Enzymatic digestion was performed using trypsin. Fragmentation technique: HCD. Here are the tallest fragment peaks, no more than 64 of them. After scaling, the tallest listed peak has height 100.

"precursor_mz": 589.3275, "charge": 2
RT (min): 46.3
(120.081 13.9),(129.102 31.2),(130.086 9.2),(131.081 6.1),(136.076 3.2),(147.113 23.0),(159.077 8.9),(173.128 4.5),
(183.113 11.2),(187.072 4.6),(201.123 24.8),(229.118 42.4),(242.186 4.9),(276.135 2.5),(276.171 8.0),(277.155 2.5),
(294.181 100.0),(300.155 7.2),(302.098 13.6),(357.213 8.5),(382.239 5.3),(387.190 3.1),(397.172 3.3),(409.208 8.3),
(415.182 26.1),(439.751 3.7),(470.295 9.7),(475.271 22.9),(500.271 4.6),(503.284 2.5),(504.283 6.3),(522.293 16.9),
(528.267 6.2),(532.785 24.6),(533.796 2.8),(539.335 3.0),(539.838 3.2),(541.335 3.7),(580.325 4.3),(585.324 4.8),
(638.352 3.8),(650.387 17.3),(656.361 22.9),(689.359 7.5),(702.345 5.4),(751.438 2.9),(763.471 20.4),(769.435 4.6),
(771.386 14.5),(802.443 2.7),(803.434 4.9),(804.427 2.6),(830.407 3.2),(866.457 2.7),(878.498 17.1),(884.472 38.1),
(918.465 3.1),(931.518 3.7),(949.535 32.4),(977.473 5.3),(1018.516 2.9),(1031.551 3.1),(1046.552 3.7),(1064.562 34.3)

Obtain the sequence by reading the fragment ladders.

The neutral mass calculated from the precursor m/z 589.3275 and charge 2+ is 1176.640 Da.

With water plus a proton (19.018) as the starting point, the y ladder from the C-terminus reads:
y1 147.113: +128.095 = K
y2 294.181: +147.068 = F
y3 409.208: +115.027 = D
y4 522.293: +113.085 = L/I
y5 650.387: +128.094 = K
y6 763.471: +113.084 = L/I
y7 878.498: +115.027 = D
y8 949.535: +71.037 = A
y9 1064.562: +115.027 = D
End of the y ladder to MH+: 113.09 = L/I

Starting from a proton (1.007), the b series reads from the N-terminus:
b2 229.118: +228.111 = possibly D + L/I, or E + V, or M + P (order not shown)
b3 300.155: +71.037 = A
b4 415.182: +115.027 = D
b5 528.267: +113.085 = L/I
b6 656.361: +128.094 = K
b8 884.472: +228.111 = possibly D + L/I, or E + V, or M + P (order not shown)
What remains between the final b ion and the whole peptide (MH+, less water)? 275.17 = possibly F + K (order not shown)

The matching peptide is IDADLKLDFK; 1176.639 Da is its calculated mass. Caveat: nothing in these steps tells L from I.

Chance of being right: 99%
Ion assignments: 147.113 y1, 294.181 y2, 409.208 y3, 522.293 y4, 650.387 y5, 763.471 y6, 382.239 y6^2, 878.498 y7, 439.751 y7^2, 949.535 y8, 475.271 y8^2, 1064.562 y9, 532.785 y9^2, 229.118 b2, 300.155 b3, 415.182 b4, 528.267 b5, 656.361 b6, 884.472 b8, 129.102 y1-H2O, 130.086 y1-NH3, 276.171 y2-H2O, 277.155 y2-NH3, 504.283 y4-H2O, 931.518 y8-H2O, 1046.552 y9-H2O, 397.172 b4-H2O, 638.352 b6-H2O, 751.438 b7-H2O, 866.457 b8-H2O, 201.123 a2, 387.190 a4, 500.271 a5, 580.325 precursor-H2O^2, 159.077 int DA-CO, 187.072 int DA, 242.186 int LK, 302.098 int DAD, 357.213 int DLK, 470.295 int DLKL, 120.081 imm(F)